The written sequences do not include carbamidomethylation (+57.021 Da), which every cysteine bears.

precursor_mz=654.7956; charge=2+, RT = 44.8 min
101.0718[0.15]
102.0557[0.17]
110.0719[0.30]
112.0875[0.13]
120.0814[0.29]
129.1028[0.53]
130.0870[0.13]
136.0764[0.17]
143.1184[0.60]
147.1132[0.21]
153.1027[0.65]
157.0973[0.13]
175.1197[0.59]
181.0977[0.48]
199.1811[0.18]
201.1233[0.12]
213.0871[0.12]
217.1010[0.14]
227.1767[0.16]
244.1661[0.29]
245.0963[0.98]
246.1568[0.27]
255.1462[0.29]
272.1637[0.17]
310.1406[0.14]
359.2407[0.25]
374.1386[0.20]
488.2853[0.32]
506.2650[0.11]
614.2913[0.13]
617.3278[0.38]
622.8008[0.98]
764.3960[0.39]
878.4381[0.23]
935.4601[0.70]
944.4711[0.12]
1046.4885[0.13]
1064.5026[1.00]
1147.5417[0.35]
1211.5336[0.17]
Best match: PM[Oxidation]EGNFEEIAR, 99%
Modifications: oxidation on M2; Molecular formula: C55H85N15O20S; Matched intensity: 64%; Bond coverage: 10 of 10; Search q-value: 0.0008; Protein match: DNA damage-binding protein 1 (DDB1, Q16531); Protein positions: 937-947; Species: Homo sapiens; Neutral mass: 1307.577 Da
Fragment annotation: 1064.5026 is y9, 245.0963 is b2, 622.8008 is precursor-CH4SO 2+, 935.4601 is y8, 175.1197 is y1, 181.0977 is b2-CH4SO, 764.3960 is y6, 617.3278 is y5, 1147.5417 is y10-CH4SO, 488.2853 is y4, 120.0814 is immonium F, 246.1568 is y2, 359.2407 is y3, 878.4381 is y7, 374.1386 is b3, 102.0557 is immonium E, 1211.5336 is y10, 310.1406 is b3-CH4SO, 217.1010 is a2, 1046.4885 is y9-H2O, 112.0875 is immonium R-NH3

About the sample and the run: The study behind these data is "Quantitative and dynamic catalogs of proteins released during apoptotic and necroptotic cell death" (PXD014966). The analysed material came from Homo sapiens. Sample conditions: time: 3 h; method: label-free. The digest was prepared with trypsin. Fragmented by HCD.